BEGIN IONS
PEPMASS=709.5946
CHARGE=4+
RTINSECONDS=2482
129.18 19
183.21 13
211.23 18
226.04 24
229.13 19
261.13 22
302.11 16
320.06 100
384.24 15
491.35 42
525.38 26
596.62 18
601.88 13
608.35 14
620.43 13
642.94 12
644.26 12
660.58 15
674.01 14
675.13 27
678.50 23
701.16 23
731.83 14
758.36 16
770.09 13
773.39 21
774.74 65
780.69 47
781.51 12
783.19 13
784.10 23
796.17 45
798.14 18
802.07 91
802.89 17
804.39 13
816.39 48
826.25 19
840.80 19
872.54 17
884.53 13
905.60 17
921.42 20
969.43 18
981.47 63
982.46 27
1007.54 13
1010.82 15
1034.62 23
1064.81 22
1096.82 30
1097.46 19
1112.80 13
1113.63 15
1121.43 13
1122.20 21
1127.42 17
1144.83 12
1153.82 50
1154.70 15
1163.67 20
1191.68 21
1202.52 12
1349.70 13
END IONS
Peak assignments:
* 261.13 = y(2)
* 774.74 = y(7)
* 872.54 = y(16)^2
* 1010.82 = y(18)^2
* 1096.82 = y(20)^2
* 1153.82 = y(21)^2
* 1202.52 = y(22)^2
* 802.07 = y(22)^3
* 320.06 = b(3)
* 644.26 = b(6)
* 701.16 = b(7)
* 129.18 = y(1)-18
* 884.53 = y(8)-18
* 302.11 = b(3)-18
* 525.38 = y(9)^2 or y(14)^3
* 784.10 = b(15)-18^2 or b(22)^3
* 816.39 = b(8) or y(15)^2
Likeliest peptide: DGM(ox)LPNGDFELGPKPSDM(ox)KGTEILNK [90%]
PTMs: oxidation on M3 and oxidation on M18 | Molecular formula: C121H195N31O43S2 | Theoretical neutral mass: 2834.3466 Da | Mass error: +0.9 ppm | Matched intensity: 39% | Bonds covered: 9 of 25 | Stretches of unproven order: D1-M3, F9-E10, L11-K19, G20-L24, N25-K26

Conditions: Sample from Arabidopsis thaliana. Experimental condition: treatment: CLE45 peptide; material: roots; dose: 20 nM; time: 3 h treatment; extract: anti-GFP immunoprecipitate, gel lane 15-250 kDa. The peptides come from proteins digested with trypsin. Spectra from Orbitrap Fusion. The fragment scans are low resolution (about ±0.5 m/z).